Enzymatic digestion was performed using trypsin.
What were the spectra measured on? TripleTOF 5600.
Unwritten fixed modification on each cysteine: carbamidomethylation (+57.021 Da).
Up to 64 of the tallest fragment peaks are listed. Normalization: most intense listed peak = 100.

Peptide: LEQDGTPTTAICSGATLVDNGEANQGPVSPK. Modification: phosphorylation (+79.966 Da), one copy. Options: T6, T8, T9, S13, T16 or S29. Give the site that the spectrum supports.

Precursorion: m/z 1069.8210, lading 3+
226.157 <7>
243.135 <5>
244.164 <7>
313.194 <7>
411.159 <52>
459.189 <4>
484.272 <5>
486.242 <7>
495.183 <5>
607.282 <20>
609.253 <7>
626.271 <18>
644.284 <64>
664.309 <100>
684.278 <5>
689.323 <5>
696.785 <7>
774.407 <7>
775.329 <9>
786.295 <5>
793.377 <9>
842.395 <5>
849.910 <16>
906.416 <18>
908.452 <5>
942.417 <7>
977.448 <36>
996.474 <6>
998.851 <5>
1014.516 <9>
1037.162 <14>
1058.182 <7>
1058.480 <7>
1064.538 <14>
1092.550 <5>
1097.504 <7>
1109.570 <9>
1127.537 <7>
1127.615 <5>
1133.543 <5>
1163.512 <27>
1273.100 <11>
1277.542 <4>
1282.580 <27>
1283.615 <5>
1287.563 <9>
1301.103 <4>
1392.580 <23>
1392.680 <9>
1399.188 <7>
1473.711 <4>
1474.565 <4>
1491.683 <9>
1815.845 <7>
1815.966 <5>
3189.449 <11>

S29 is the site: LEQDGTPTTAICSGATLVDNGEANQGPVS[+79.9663]PK. Looking at y3 at 411.159, y6 at 664.309 and y9 at 977.448, the match is with S29, not with T16. It is S29, and not S13, that fits y3 at 411.159, y6 at 664.309 and y9 at 977.448. The assignment to S29 agrees with y3 at 411.159, y6 at 664.309 and y9 at 977.448, while the assignment to T9 does not.

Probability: 0.99
Ion assignments:
  244.164 y2 +PK
  411.159 y3 +S[+79.9663]
  607.282 y5 +PV
  664.309 y6 +G
  906.416 y8 +NQ
  977.448 y9 +A
  1163.512 y11 +GE
  1277.542 y12 +N
  1392.580 y13 +D
  696.785 y13++
  1097.504 y21++
  1282.580 y25++
  243.135 b2 +LE
  644.284 b6
  842.395 b8 +PT
  1127.537 b11 +TAI
  1287.563 b12 +C
  1815.845 b18
  775.329 y7-NH3
  626.271 b6-H2O
  996.474 b10-H2O
  1037.162 precursor-H3PO4+++
  484.272 internal PTTAI